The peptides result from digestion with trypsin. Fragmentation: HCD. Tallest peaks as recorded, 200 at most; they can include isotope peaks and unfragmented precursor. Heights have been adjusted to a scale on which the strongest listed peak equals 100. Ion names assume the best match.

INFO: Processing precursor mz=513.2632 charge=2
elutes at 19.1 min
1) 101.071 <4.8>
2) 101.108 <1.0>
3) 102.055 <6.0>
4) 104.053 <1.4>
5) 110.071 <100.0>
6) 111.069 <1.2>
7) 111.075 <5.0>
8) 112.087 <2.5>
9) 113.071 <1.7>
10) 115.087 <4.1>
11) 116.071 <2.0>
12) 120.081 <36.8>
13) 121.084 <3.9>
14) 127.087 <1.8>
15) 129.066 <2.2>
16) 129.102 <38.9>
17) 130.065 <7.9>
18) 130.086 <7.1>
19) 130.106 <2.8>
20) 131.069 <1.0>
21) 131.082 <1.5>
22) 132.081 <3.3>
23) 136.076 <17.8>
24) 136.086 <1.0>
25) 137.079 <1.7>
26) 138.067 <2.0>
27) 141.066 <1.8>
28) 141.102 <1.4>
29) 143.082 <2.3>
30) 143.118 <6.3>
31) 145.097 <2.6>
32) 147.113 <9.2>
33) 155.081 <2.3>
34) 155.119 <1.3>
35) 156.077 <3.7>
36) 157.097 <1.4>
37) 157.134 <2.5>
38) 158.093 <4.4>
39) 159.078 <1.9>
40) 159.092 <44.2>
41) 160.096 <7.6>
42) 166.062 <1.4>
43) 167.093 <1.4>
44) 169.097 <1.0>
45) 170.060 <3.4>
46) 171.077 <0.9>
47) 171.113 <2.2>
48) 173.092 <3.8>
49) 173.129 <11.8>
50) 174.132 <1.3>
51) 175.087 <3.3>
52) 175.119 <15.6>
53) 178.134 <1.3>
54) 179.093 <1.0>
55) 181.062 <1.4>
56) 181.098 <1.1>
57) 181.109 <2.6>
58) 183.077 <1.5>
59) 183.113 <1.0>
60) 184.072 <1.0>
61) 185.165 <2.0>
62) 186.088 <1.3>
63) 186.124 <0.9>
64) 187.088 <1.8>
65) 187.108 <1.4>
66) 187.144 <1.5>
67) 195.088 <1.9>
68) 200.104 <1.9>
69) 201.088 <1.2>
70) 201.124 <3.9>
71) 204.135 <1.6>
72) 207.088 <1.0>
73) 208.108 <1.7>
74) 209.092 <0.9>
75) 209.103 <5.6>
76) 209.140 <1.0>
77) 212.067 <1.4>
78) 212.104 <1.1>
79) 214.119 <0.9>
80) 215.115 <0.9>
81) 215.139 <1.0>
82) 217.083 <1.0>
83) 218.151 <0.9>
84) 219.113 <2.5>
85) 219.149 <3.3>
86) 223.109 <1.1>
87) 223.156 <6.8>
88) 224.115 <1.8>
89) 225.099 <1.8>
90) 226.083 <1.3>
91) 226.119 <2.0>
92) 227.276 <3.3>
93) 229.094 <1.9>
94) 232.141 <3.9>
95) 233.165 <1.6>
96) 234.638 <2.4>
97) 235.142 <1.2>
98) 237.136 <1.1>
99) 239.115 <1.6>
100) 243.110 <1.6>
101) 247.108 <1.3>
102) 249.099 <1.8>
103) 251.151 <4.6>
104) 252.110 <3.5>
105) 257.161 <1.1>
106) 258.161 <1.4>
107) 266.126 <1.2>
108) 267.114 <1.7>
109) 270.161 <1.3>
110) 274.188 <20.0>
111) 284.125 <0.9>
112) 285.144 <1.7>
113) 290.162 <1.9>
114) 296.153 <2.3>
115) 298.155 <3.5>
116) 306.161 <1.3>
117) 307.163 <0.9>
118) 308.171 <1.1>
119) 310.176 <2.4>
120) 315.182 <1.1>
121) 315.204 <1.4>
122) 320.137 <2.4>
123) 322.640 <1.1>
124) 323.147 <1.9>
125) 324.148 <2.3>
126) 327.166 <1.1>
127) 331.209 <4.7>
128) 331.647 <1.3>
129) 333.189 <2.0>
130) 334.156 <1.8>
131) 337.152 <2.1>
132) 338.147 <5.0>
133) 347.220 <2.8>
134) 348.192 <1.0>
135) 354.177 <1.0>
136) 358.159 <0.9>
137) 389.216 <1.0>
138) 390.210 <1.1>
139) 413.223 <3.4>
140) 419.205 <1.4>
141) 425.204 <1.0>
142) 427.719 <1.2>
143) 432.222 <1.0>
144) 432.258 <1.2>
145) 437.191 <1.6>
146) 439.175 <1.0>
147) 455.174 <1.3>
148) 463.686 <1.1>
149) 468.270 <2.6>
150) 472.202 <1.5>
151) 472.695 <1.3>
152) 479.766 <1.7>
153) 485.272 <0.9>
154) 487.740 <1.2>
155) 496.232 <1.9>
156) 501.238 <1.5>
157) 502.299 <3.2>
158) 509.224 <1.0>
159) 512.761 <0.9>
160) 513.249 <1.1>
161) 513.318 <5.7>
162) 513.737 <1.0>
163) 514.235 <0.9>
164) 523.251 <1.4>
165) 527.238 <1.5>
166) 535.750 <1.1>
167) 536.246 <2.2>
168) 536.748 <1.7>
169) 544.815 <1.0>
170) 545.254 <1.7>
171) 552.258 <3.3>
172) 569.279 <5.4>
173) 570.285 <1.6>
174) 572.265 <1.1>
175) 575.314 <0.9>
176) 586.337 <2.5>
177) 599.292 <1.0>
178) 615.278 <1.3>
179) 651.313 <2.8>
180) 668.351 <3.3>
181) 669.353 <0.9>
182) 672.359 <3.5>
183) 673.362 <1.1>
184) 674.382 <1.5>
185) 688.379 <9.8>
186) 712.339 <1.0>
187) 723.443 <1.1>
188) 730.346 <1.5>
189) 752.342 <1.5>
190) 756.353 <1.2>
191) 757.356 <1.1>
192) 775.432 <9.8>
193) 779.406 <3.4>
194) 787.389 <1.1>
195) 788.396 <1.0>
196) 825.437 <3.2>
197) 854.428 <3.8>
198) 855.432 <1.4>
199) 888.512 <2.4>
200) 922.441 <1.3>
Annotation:
- 175.12: y1 +R
- 274.19: y2 +V
- 389.22: y3 +D
- 502.30: y4 +I
- 688.38: y5 +W
- 825.44: y6 +H
- 413.22: y6^2
- 201.09: b2 +AE
- 338.15: b3 +H
- 752.34: b6 +WID
- 158.09: y1-NH3
- 257.16: y2-NH3
- 485.27: y4-NH3
- 183.08: b2-H2O
- 320.14: b3-H2O
- 173.09: a2
- 552.26: internal-HWID
- 102.06: imm E
- 110.07: imm H
- 112.09: imm R-NH3
- 159.09: imm W
- 111.08: imm H M+1
- 160.10: imm W M+1
Best hit: AEHWIDVR
Estimated confidence: fairly high
Alternatives: none
Molecular formula: C46H68N14O13
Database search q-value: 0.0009
Observed mass: 1024.512 Da
Specificity: one end was not made by the enzyme
Order not shown by the fragments: A1-E2